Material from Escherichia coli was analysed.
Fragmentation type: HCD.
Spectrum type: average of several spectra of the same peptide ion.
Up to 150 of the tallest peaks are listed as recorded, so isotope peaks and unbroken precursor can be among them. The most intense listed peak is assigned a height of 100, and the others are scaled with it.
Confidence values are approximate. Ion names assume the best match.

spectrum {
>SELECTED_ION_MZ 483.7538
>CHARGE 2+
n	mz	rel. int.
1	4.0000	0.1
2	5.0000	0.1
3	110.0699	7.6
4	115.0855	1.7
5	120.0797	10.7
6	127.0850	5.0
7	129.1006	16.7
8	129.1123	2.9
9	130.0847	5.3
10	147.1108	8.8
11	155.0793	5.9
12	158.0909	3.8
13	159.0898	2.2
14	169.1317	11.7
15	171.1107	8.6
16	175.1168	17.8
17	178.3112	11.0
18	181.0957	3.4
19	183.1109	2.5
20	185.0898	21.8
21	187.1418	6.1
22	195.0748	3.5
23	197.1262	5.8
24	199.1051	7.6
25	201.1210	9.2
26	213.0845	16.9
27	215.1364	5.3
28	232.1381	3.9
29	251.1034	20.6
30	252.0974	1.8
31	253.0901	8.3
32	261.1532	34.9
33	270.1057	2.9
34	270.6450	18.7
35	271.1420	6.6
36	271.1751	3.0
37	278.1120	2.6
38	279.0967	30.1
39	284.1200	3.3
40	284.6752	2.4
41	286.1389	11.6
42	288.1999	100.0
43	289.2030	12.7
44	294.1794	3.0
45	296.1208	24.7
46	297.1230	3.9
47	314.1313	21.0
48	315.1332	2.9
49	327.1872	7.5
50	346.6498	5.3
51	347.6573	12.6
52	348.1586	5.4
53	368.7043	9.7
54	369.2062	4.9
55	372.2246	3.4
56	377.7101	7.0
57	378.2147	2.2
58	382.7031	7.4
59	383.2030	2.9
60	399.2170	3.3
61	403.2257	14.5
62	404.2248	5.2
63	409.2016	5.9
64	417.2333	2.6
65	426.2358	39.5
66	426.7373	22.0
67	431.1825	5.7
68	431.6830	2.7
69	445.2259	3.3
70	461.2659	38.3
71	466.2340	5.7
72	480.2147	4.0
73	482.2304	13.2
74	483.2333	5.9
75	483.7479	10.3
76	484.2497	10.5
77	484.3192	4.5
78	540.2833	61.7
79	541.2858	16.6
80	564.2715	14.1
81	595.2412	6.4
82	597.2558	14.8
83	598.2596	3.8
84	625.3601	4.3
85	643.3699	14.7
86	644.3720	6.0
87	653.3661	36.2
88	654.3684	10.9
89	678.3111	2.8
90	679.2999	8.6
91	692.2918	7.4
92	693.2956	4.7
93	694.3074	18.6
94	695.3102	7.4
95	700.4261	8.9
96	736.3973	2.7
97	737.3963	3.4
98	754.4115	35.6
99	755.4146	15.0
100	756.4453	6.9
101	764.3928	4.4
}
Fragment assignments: y2 = 288.1999, y4 = 540.2833, y7^2 = 426.2358, y5 = 653.3661, y6 = 754.4115, b3-18 = 296.1208, y7^2+i = 426.7373, a2 = 185.0898, b3 = 314.1313, y4^2 = 270.6450, y1 = 175.1168, b2 = 213.0845, y4+i = 541.2858, y6+i = 755.4146, y3 = 403.2257, b5 = 564.2715, y2+i = 289.2030, a3 = 286.1389, y5+i = 654.3684, p^2+i = 484.2497, p^2 = 483.7479, y6-18^2 = 368.7043, PT-28 internal = 171.1107, b6 = 679.2999, HD internal = 253.0901, PT internal = 199.1051, imm. H = 110.0699, y5^2 = 327.1872, y6^2 = 377.7101, y4^2+i = 271.1420, TI-28 internal = 187.1418, b4-18 = 409.2016, TI-18 internal = 197.1262, TI internal = 215.1364, y3+i = 404.2248, y6-18^2+i = 369.2062, b3-18+i = 297.1230, y1-17 = 158.0909, b2-18 = 195.0748, PT-18 internal = 181.0957, y2-17 = 271.1751, b3+i = 315.1332, imm. R = 129.1123, y6-18 = 736.3973, y7-18^2 = 417.2333, y6^2+i = 378.2147
Top hit: DPTIHDIR (almost certain)
Modifications: none | Elemental formula: C41H67N13O14 | Calculated mass: 965.4930 Da | Organism: Escherichia coli